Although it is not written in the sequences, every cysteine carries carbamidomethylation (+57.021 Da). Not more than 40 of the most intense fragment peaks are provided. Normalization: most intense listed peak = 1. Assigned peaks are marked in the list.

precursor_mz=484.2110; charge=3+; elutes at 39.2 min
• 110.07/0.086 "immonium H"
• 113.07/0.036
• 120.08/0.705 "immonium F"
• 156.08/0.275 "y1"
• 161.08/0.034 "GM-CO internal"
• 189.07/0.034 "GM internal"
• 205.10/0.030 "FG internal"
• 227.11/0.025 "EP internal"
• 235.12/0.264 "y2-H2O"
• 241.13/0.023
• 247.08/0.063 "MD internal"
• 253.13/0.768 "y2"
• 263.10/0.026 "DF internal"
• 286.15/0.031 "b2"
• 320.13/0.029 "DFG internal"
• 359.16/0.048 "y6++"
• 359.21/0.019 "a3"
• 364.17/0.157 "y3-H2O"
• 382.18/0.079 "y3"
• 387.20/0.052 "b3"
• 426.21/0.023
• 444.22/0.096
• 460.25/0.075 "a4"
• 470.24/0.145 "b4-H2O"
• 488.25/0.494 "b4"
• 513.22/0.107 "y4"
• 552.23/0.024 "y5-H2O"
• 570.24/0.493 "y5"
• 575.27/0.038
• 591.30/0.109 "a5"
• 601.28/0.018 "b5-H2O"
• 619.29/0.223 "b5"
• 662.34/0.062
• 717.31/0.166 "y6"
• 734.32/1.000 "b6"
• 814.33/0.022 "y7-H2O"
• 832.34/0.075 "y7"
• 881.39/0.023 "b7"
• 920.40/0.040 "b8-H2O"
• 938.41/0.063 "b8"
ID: RETTMDFGMEPH
Reliability: 99%
Lower-ranked matches: none close
Protein match: SLAM family member 8 (SLAMF8, Q9P0V8)
Residues: 166-177
Organism: Homo sapiens
Neutral mass: 1449.611 Da
Stretches of unproven order: R1-E2

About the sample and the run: The sample material stems from Homo sapiens. Fragmentation | HCD.